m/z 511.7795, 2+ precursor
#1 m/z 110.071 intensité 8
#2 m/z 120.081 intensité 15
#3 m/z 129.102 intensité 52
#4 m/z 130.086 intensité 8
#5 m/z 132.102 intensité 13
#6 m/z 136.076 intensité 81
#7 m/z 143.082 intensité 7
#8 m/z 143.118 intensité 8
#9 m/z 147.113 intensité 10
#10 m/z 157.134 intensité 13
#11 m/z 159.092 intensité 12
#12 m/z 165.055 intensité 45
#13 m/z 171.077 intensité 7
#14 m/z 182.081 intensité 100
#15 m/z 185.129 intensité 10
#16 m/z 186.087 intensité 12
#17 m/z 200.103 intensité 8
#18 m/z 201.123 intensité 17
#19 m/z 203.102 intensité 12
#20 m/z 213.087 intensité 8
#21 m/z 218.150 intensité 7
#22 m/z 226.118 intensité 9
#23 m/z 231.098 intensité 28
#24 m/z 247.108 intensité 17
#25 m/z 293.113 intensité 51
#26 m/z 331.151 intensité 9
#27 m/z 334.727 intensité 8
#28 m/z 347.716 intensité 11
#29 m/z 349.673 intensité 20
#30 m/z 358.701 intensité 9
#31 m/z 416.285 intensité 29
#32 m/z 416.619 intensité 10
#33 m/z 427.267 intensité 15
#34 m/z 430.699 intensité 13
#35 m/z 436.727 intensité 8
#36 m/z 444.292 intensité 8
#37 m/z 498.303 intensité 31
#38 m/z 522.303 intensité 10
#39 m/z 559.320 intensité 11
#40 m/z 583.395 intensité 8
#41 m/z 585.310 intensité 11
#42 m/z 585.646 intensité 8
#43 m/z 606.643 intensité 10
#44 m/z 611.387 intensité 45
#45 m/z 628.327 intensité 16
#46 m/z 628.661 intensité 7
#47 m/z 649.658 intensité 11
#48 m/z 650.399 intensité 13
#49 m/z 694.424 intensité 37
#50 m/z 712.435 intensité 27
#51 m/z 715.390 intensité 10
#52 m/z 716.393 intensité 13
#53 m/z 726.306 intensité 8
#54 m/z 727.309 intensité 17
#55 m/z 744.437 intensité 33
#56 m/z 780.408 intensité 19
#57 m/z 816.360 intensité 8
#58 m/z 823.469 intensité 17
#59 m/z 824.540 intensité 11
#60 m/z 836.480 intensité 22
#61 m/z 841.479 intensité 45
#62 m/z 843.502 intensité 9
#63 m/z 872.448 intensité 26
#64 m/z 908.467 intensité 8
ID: KAQVALTEY 0.99
Mods: none; Elemental formula: C46H75N11O15; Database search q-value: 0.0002
Annotation: {"Imm-Y": 136.08, "y1": 182.08, "y2-H2O": 293.11, "b7-H2O²⁺": 347.72, "b4": 427.27, "b5": 498.30, "a6": 583.40, "b6": 611.39, "b7-H2O": 694.42, "b7": 712.44, "b8-H2O": 823.47, "b8": 841.48}

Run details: Sample source (organism): Homo sapiens. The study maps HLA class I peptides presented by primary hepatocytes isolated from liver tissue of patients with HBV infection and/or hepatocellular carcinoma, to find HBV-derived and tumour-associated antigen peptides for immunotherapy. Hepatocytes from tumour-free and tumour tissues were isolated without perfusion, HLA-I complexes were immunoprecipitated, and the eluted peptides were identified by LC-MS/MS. Experimental condition: extract: HLA-I bound peptides (immunoprecipitation). Digestion: none; peptides measured without protease treatment. Instrument and fragmentation method: Orbitrap Fusion Lumos, HCD.